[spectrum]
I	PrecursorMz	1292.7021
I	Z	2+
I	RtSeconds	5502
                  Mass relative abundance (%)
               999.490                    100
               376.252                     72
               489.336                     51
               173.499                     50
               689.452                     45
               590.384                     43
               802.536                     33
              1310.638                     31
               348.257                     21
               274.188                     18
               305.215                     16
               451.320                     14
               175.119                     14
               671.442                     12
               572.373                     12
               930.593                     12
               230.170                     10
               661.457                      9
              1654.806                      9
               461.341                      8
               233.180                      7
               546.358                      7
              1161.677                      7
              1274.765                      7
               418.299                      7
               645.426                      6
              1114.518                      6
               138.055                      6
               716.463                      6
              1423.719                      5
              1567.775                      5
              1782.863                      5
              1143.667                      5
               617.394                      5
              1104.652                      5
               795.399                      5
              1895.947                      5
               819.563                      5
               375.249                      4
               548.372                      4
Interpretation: [TMTpro]-AITVLQSSGLPVDGFYTQEVR
Confidence: very high, 99%
Runners-up: none found
PTMs: a TMTpro tag on the N-terminus
Chemical formula: C110[13C]7H187N27[15N]2O36
Explained intensity: 81%
Species: Rattus norvegicus
What each peak is:
- 175.119: y1
- 274.188: y2
- 795.399: y6
- 999.490: y8
- 1114.518: y9
- 1310.638: y11
- 1423.719: y12
- 1567.775: y14
- 1654.806: y15
- 1782.863: y16
- 1895.947: y17
- 376.252: b1
- 489.336: b2
- 590.384: b3
- 689.452: b4
- 802.536: b5
- 930.593: b6
- 1104.652: b8
- 1161.677: b9
- 1274.765: b10
- 572.373: b3-H2O
- 671.442: b4-H2O
- 1143.667: b9-H2O
- 348.257: a1
- 461.341: a2
- 661.457: a4
- 305.215: cleaved tag

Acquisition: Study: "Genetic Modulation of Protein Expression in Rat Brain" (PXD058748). Taxon: Rattus norvegicus. Recorded for this sample: material: whole brain. The digestion used trypsin. Instrument: Orbitrap Fusion, HCD.